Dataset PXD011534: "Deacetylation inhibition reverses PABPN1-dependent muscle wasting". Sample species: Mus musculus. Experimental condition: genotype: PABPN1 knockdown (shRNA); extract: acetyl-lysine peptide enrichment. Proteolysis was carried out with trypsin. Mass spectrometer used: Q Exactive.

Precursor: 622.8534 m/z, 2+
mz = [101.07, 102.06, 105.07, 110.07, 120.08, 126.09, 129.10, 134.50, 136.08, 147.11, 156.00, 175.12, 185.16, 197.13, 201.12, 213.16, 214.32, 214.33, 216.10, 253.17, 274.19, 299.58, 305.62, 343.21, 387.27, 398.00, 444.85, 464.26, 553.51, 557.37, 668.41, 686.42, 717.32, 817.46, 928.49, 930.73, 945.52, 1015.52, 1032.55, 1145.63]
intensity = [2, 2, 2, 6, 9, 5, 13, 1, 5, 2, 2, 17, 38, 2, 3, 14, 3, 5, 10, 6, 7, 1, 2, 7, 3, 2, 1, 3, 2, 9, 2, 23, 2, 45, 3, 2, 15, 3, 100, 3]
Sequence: VLSQMEK(ac)IVR
Certainty: 99%
Error: -2.9 ppm
Explained intensity: 80%
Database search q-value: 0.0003
Measured neutral mass: 1243.692 Da
Residues whose order the peaks leave open: none
Identified fragments:
175.12 → y1
274.19 → y2
387.27 → y3
557.37 → y4
686.42 → y5
817.46 → y6
945.52 → y7
1032.55 → y8
1145.63 → y9
213.16 → b2
668.41 → y5-18
928.49 → y7-17
464.26 → y7-18^2
1015.52 → y8-17
185.16 → a2
201.12 → int(LS)
216.10 → int(SQ)
101.07 → Q immonium
102.06 → E immonium
126.09 → K(ac)-17 immonium